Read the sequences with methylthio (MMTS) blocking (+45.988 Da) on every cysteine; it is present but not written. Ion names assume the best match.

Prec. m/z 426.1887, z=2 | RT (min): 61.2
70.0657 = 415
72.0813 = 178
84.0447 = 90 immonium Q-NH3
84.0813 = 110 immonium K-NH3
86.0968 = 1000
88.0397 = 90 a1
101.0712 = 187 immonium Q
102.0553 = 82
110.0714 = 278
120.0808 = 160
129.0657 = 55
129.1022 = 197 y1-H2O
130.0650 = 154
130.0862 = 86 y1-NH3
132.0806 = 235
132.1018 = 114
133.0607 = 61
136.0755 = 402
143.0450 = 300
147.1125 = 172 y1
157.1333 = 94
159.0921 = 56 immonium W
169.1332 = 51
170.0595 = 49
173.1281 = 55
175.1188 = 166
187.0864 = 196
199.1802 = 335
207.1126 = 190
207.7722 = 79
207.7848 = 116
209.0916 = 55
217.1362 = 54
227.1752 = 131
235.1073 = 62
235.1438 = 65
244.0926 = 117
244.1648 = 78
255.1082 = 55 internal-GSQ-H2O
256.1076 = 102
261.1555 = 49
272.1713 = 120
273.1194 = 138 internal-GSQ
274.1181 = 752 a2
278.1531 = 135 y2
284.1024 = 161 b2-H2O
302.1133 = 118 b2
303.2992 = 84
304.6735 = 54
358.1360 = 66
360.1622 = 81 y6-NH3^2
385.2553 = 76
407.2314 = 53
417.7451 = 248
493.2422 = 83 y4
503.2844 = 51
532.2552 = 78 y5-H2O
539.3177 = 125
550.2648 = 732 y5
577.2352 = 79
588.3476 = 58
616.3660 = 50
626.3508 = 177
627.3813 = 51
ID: DWGSQMK
Est. probability: 0.90
Runners-up: none found
Precursor mass error: -1.7 ppm
Matched intensity: 33%
Bonds covered: 4 of 6
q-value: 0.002
Protein: Origin recognition complex subunit 3 (Orc3, Q9JK30)
Location: 97-103
Taxon: Mus musculus
Observed mass: 850.363 Da

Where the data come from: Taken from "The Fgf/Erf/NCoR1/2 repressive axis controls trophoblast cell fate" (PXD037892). The analysed material came from Mus musculus. The study asks how Fgf/Erk signalling inhibition in mouse trophoblast stem cells turns the repressor Erf into a partner of the NCoR1/2 co-repressor complex to drive differentiation. Flag-tagged Erf or Tbl1x was pulled down from nuclear extracts of PD0325901-treated cells and interactors were identified by mass spectrometry. These two runs are Tbl1x-3xFlag pull-downs after PD treatment. Sample conditions: strain: TSGFP trophoblast stem cell line; material: trophoblast stem cells; genotype: Tbl1x-3xFlag overexpression; treatment: PD0325901; dose: 3 µM; extract: anti-FLAG co-immunoprecipitation of nuclear extract, on-bead digest; method: Q Exactive HF. Digestion of the proteins employed trypsin. The experiment used HCD for fragmentation.